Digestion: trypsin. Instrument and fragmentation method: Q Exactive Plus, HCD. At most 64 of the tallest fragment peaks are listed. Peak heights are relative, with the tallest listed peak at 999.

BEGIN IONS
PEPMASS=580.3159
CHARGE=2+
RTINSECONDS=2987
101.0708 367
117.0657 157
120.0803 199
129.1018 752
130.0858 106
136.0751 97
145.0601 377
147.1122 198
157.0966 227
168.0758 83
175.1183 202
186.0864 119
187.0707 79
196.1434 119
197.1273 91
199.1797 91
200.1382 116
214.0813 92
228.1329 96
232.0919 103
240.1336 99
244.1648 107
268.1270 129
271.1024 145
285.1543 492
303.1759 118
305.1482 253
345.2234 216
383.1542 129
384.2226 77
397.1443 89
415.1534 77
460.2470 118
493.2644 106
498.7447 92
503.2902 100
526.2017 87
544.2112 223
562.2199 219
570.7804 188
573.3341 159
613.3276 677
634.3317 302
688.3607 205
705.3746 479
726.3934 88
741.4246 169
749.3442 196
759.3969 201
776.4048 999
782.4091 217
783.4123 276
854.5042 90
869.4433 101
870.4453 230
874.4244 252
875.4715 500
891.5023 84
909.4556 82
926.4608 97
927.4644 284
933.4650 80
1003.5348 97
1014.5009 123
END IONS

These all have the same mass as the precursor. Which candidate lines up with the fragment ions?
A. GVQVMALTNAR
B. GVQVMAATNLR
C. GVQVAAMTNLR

C fits best.

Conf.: almost certain
What each peak is:
| m/z | ion |
|---|---|
| 175.1183 | y1 |
| 503.2902 | y4 |
| 634.3317 | y5 |
| 705.3746 | y6 |
| 776.4048 | y7 |
| 875.4715 | y8 |
| 1003.5348 | y9 |
| 157.0966 | b2 |
| 285.1543 | b3 |
| 384.2226 | b4 |
| 493.2644 | y9-H2O^2 |
| 268.1270 | b3-NH3 |
| 129.1018 | a2 |
| 101.0708 | Imm-Q |